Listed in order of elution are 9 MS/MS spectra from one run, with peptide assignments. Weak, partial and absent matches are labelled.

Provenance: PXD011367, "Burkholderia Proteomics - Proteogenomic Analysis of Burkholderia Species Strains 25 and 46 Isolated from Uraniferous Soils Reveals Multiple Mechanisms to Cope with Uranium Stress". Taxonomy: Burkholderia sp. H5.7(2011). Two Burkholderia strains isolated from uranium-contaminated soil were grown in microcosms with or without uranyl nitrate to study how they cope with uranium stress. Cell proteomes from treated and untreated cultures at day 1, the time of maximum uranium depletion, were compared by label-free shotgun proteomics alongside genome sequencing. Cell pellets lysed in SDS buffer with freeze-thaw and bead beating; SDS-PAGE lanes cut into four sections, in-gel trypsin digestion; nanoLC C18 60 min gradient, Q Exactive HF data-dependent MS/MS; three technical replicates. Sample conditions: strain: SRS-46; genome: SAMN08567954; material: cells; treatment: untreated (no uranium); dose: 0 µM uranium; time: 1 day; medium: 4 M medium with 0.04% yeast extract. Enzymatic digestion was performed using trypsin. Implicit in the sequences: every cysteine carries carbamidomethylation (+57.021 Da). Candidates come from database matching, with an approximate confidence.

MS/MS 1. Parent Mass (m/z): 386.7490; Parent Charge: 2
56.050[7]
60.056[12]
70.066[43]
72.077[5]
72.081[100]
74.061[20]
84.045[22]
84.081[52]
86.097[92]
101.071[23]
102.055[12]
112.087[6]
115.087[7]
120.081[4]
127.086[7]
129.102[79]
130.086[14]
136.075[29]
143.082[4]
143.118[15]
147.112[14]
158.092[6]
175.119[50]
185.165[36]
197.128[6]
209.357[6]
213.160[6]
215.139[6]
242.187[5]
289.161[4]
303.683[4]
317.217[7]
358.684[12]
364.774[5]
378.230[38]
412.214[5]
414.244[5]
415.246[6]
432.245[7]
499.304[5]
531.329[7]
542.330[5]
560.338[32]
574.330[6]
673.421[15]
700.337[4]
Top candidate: no reliable match
Precursor neutral mass: 771.483 Da

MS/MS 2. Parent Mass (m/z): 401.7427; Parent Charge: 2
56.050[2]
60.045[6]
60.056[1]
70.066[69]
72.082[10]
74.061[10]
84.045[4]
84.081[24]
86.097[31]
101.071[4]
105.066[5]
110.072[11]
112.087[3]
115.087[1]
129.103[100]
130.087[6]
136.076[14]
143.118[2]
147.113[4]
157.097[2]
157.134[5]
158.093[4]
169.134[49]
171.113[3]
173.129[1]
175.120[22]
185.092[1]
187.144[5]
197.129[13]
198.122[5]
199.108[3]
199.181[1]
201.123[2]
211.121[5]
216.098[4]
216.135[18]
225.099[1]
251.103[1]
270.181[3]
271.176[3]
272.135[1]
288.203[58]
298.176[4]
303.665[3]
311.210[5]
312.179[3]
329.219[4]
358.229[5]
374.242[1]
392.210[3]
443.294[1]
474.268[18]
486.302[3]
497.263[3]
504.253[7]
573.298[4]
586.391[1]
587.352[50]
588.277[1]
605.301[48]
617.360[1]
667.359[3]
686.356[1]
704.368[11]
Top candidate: no peptide assigned
Precursor neutral mass: 801.471 Da

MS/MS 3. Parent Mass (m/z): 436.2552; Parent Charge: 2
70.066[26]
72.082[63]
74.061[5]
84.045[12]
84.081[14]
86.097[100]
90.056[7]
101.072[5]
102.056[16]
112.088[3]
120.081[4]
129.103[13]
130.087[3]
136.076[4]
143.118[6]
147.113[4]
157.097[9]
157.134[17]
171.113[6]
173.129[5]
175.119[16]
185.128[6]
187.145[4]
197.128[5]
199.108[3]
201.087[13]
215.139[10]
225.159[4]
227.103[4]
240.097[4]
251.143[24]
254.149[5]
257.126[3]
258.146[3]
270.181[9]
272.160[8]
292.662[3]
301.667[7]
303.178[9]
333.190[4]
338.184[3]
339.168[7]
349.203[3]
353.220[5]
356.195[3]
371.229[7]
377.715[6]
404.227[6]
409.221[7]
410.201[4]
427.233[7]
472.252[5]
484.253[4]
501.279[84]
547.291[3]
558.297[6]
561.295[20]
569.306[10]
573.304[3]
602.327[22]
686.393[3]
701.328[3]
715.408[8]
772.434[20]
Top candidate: VGLTPAGTR
Conf.: 95%
Cleavages seen: 7 of 8 | Precursor neutral mass: 870.496 Da
Matched peaks: [(175.119, "y1"), (333.190, "y3"), (404.227, "y4"), (501.279, "y5"), (251.143, "y5^2+"), (602.327, "y6"), (301.667, "y6^2+"), (715.408, "y7"), (772.434, "y8"), (157.097, "b2"), (270.181, "b3"), (371.229, "b4"), (484.253, "y5-NH3"), (292.662, "y6-H2O^2+"), (349.203, "y7-H2O^2+"), (377.715, "y8-H2O^2+"), (353.220, "b4-H2O"), (129.103, "a2"), (143.118, "int(GL-CO)"), (171.113, "int(GL)"), (187.145, "int(LT-CO)"), (197.128, "int(LT-H2O)"), (199.108, "int(TP)"), (215.139, "int(LT)"), (254.149, "int(GLT-H2O)"), (272.160, "int(GLT)"), (70.066, "imm. P"), (72.082, "imm. V"), (74.061, "imm. T"), (86.097, "imm. L/I"), (112.088, "imm. R-NH3")]

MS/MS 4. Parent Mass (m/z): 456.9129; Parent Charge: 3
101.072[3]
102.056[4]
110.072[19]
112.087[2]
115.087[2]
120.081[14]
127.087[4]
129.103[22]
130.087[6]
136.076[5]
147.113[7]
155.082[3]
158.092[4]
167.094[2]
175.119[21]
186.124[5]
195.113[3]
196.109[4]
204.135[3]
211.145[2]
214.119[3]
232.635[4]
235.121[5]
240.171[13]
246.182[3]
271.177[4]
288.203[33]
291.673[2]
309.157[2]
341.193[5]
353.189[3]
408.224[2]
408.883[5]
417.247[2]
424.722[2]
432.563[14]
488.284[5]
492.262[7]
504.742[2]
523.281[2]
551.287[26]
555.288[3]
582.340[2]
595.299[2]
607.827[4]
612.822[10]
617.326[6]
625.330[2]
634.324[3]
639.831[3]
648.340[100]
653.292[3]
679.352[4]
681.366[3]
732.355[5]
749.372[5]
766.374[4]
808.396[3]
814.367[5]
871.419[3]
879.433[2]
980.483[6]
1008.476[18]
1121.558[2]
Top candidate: no peptide assigned
Precursor neutral mass: 1367.717 Da

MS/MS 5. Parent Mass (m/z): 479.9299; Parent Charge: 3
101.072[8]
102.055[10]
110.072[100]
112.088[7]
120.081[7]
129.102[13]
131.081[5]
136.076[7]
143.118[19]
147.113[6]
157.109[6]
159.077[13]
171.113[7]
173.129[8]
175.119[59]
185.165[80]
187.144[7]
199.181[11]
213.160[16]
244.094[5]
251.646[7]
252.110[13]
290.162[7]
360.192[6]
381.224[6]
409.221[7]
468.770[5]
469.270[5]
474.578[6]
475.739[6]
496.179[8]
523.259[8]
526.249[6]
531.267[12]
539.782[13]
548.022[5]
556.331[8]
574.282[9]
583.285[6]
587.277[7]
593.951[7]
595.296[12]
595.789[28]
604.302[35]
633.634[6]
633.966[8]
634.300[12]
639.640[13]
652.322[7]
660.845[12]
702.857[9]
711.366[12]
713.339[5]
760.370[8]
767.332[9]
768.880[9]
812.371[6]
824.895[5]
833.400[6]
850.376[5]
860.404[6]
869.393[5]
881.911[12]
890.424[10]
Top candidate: no reliable match
Precursor neutral mass: 1436.768 Da

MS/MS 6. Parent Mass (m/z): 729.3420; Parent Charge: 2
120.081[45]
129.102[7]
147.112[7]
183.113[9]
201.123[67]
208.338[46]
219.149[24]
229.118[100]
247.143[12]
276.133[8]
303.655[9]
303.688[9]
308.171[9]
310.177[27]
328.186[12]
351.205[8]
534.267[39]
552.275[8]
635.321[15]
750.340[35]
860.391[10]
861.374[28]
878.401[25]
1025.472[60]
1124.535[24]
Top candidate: no peptide assigned
Precursor neutral mass: 1456.669 Da

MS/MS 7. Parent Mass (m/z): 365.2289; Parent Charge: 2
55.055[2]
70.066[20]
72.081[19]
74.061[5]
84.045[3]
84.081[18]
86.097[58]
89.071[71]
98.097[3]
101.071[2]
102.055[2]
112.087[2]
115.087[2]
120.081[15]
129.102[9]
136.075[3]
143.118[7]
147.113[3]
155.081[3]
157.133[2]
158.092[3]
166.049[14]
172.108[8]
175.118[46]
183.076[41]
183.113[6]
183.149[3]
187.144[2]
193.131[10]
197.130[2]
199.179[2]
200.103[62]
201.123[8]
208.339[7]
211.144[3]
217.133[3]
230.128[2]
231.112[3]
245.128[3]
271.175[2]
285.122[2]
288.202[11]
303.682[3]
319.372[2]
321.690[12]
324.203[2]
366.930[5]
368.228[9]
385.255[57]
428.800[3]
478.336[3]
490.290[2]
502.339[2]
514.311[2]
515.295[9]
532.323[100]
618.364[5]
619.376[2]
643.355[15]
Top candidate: not identified
Precursor neutral mass: 728.443 Da

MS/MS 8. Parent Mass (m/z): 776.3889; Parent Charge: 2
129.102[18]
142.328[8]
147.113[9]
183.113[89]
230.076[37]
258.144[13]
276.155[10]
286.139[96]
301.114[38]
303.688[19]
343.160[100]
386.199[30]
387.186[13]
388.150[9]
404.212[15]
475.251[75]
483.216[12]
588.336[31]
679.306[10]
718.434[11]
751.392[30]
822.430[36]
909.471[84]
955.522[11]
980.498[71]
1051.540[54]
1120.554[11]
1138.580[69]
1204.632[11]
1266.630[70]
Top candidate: no confident match
Precursor neutral mass: 1550.763 Da

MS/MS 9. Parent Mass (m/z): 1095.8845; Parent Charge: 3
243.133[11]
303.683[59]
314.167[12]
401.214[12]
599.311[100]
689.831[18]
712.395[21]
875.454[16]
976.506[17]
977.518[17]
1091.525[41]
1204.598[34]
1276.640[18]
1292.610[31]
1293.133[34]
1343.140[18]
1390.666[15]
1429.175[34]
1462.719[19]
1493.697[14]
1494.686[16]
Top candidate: no peptide assigned
Precursor neutral mass: 3284.632 Da